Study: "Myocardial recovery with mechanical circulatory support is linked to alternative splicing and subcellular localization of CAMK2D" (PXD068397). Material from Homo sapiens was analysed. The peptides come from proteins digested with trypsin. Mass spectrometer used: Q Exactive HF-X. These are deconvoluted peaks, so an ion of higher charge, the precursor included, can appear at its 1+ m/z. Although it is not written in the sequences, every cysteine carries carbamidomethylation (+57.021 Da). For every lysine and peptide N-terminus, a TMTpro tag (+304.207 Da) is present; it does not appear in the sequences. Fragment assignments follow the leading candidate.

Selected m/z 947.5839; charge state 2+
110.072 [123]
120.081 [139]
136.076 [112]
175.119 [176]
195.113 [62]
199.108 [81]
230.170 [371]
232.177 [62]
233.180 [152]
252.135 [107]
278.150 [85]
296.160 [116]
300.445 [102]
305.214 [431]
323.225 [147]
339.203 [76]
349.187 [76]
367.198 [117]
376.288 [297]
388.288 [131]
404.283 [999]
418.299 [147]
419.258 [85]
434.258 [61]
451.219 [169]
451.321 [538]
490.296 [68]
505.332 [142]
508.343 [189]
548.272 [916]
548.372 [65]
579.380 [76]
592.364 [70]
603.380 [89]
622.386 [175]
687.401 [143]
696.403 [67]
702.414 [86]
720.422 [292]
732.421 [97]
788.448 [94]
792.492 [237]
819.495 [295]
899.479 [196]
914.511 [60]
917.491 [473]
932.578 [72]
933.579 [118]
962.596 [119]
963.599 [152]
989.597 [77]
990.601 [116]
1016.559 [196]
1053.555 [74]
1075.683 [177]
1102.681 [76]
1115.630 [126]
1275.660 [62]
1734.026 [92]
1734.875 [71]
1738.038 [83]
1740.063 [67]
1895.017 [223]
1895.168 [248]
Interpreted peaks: y1 451.321; y2 508.343; y3 622.386; y5 792.492; y7 962.596; y8 1075.683; b1 404.283; b2 505.332; b3 592.364; b4 720.422; b5 819.495; b6 932.578; b7 989.597; b8 1102.681; b4-H2O 702.414; a1 376.288; tag ion 305.214
Best match: VTSQVLGLGINGK
Match probability: 99%
Mods: only the fixed ones; Calculated monoisotopic mass: 1893.1544 Da; Error: -0.6 ppm; Protein: MAP kinase-activated protein kinase 2 (MAPKAPK2, P49137); Species: Homo sapiens; Measured neutral mass: 1893.153 Da; Stretches of unproven order: G9-I10